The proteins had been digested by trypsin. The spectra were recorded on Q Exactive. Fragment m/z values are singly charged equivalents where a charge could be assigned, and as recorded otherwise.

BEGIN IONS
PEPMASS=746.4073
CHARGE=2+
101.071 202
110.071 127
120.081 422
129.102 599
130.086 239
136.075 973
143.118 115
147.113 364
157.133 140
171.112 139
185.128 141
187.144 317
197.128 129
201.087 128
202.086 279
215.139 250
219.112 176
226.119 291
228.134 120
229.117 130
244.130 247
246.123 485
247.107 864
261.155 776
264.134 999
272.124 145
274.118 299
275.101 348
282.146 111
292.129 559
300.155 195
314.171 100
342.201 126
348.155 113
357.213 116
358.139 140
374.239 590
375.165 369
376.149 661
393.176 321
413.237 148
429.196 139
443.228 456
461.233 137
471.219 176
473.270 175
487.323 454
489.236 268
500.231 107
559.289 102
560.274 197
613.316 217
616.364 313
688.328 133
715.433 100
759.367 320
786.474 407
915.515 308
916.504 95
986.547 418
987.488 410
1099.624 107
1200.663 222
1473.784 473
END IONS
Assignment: QYTLAEAVEILNK
Match confidence: 99%
Modified residues: none | Formula: C67H110N16O22 | Monoisotopic mass: 1490.7981 Da | Intensity explained: 71% | Bonds covered: 11 of 12 | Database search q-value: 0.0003 | Measured neutral mass: 1490.800 Da | Order taken from the database: Q1-Y2
Annotation: 101.07 (a1), 129.10 (y1-H2O), 130.09 (y1-NH3), 136.08 (Y immonium), 143.12 (internal AV-CO), 147.11 (y1), 157.13 (internal LA-CO), 171.11 (internal AV), 185.13 (internal LA), 187.14 (internal TL-CO), 197.13 (internal TL-H2O), 201.09 (internal AE), 215.14 (internal TL), 228.13 (internal LN), 229.12 (internal VE), 244.13 (y2-NH3), 261.16 (y2), 264.13 (a2), 272.12 (internal AEA), 274.12 (b2-H2O), 275.10 (b2-NH3), 282.15 (internal EAV-H2O), 292.13 (b2), 300.16 (internal EAV), 314.17 (internal LAE), 342.20 (internal VEI), 357.21 (y3-NH3), 374.24 (y3), 375.17 (b3-H2O), 376.15 (b3-NH3), 393.18 (b3), 413.24 (internal AVEI), 429.20 (internal EAVE), 487.32 (y4), 489.24 (b4-NH3), 559.29 (b5-H2O), 560.27 (b5-NH3), 616.36 (y5), 688.33 (b6-H2O), 715.43 (y6), 759.37 (b7-H2O), 786.47 (y7), 915.52 (y8), 986.55 (y9), 1099.62 (y10)